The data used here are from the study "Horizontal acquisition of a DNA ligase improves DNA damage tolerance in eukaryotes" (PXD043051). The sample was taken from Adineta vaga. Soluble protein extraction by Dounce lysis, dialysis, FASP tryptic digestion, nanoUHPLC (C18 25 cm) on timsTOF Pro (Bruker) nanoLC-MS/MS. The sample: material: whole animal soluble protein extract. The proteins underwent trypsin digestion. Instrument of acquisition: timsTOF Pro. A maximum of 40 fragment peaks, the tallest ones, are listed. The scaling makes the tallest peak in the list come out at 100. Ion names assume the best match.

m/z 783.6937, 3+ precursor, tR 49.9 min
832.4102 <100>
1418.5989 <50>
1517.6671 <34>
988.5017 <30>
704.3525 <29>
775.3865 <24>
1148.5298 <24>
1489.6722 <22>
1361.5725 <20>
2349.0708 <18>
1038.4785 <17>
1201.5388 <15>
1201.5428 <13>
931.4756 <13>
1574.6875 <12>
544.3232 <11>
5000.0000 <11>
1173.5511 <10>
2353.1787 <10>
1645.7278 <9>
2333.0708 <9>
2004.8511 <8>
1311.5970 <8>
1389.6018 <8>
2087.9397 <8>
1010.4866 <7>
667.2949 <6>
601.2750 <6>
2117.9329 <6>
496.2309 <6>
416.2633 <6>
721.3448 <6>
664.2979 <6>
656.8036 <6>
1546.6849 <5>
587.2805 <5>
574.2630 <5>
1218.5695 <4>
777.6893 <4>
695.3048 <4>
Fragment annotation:
416.26 → y4
544.32 → y5
704.35 → y6
775.39 → y7
832.41 → y8
931.48 → y9
988.50 → y10
1148.53 → y11
1311.60 → y12
2087.94 → y19
496.23 → b5
721.34 → b7
1038.48 → b10
1201.54 → b11
601.28 → b11 2+
1361.57 → b12
1418.60 → b13
1517.67 → b14
1574.69 → b15
1645.73 → b16
2004.85 → b19
2117.93 → b20
1010.49 → a10
1173.55 → a11
1489.67 → a14
1546.68 → a15
777.69 → precursor-H2O 3+
2349.07 → precursor
ID: GGFPHPQGPYYC[Carbamidomethyl]GVGAC[Carbamidomethyl]QALGR (99%)
Intensity explained: 85%; Bonds covered: 14 of 21; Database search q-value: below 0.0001; Precursor neutral mass: 2348.059 Da; Residues the ladder does not order: G1-F3, P4-H5, P6-Q7, G8-Y10, G21-R22